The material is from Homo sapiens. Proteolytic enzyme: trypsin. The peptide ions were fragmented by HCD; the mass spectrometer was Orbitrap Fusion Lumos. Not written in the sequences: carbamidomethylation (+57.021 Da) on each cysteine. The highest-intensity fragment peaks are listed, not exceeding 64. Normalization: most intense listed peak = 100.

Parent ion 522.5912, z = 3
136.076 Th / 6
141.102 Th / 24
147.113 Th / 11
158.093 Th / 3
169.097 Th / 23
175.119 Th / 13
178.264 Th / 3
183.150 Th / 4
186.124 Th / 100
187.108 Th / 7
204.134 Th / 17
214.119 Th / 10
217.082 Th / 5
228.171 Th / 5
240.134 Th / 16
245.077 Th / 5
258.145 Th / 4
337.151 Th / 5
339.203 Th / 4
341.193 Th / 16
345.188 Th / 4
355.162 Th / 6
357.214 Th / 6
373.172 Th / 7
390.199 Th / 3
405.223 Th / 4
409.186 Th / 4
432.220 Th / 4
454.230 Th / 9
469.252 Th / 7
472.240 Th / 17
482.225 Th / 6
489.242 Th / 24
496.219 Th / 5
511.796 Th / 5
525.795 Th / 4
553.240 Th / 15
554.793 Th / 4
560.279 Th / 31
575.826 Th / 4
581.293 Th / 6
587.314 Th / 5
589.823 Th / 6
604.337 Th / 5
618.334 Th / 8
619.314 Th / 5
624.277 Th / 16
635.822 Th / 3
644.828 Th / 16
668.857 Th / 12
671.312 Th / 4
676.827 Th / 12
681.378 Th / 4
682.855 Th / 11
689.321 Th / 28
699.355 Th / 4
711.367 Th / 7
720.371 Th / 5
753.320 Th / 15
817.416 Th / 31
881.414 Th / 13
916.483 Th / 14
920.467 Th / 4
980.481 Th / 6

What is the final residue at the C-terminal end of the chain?
Arginine, symbol R.

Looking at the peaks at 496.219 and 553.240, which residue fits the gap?
The peaks are 57.021 apart, matching glycine (G) with residue mass 57.021.

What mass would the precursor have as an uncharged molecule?
Multiplying (m/z − 1.00728) by 3 gives a neutral mass of 1564.752 Da.

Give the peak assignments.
[(175.119, "y1 +R"), (409.186, "y3 +SM(ox)"), (496.219, "y4 +S"), (553.240, "y5 +G"), (624.277, "y6 +A"), (753.320, "y7 +E"), (881.414, "y8 +K"), (980.481, "y9 +V"), (554.793, "y10(2+) +K"), (619.314, "y11(2+) +E"), (676.827, "y12(2+) +D"), (214.119, "b2 +NV"), (158.093, "y1-NH3"), (345.188, "y3-CH4SO"), (432.220, "y4-CH4SO"), (489.242, "y5-CH4SO"), (560.279, "y6-CH4SO"), (689.321, "y7-CH4SO"), (817.416, "y8-CH4SO"), (916.483, "y9-CH4SO"), (587.314, "y11-CH4SO(2+)"), (644.828, "y12-CH4SO(2+)"), (186.124, "a2"), (339.203, "internal EKV-H2O"), (355.162, "internal DEK-H2O"), (357.214, "internal EKV"), (373.172, "internal DEK"), (472.240, "internal VDEK")]

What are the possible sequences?
1. NVDEKVKEAGSSM(ox)R, firm, 99%